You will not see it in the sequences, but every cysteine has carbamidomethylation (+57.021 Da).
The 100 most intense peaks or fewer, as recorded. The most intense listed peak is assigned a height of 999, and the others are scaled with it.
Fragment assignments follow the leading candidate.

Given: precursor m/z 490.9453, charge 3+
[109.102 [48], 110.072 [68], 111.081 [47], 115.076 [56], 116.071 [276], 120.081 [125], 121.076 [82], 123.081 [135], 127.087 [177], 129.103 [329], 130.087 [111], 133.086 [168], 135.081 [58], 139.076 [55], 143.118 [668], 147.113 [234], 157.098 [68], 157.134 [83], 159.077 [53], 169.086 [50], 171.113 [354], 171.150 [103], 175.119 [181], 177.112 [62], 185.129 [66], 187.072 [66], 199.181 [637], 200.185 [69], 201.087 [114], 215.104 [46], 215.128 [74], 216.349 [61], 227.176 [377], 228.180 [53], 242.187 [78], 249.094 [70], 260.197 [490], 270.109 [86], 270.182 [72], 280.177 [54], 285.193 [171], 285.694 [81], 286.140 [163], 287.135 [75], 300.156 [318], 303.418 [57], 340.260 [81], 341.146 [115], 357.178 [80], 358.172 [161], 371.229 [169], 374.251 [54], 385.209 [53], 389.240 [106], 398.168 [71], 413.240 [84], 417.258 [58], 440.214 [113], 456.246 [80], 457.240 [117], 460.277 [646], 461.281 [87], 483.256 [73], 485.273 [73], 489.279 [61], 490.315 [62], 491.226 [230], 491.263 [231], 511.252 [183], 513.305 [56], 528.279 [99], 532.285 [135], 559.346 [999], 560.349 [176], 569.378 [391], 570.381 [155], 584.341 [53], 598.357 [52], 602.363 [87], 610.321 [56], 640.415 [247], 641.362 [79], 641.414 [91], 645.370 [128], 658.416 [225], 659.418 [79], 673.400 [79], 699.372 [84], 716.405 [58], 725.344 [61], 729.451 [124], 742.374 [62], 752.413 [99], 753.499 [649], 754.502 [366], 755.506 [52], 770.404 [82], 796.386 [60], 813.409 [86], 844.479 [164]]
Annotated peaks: y1 +K = 147.113, y2 +L = 260.197, y3 +E = 389.240, y4 +A = 460.277, y5 +V = 559.346, y5^2 = 280.177, y6 +V = 658.416, y7 +A = 729.451, y8 +D = 844.479, b2 +GI = 171.113, b3 +D = 286.140, b4 +K(carb) = 457.240, b5 +A = 528.279, b7 +VD = 742.374, b8 +A = 813.409, y1-H2O = 129.103, y1-NH3 = 130.087, y2-H2O = 242.187, y3-H2O = 371.229, y11-H2O^2 = 584.341, b4-NH3 = 440.214, b5-NH3 = 511.252, b6-NH3 = 610.321, b7-NH3 = 725.344, b8-NH3 = 796.386, a2 = 143.118, parent-NH3^3 = 485.273, int. DA-CO = 159.077, int. DA = 187.072, int. AE = 201.087, int. VD = 215.104, int. AVV = 270.182, int. DK(carb) = 287.135, int. VAE = 300.156, int. AVDA = 357.178, int. DK(carb)A = 358.172, int. VDAV = 385.209, int. VAEL = 413.240, y4 iso1 = 461.281, y5 iso1 = 560.349, y6 iso1 = 659.418
Peptide: GIDK(carb)AVDAVVAELK
Assignment confidence: high, 90%
Monoisotopic mass: 1469.8090 Da
Precursor mass error: +3.5 ppm
Cleavages seen: 12 of 13
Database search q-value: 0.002
Residues the ladder does not order: G1-I2

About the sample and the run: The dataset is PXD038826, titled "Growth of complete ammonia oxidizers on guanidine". The sample was prepared from Candidatus Nitrospira inopinata. Digestion enzyme: trypsin. Instrument used: Q Exactive HF. Fragmentation used: HCD.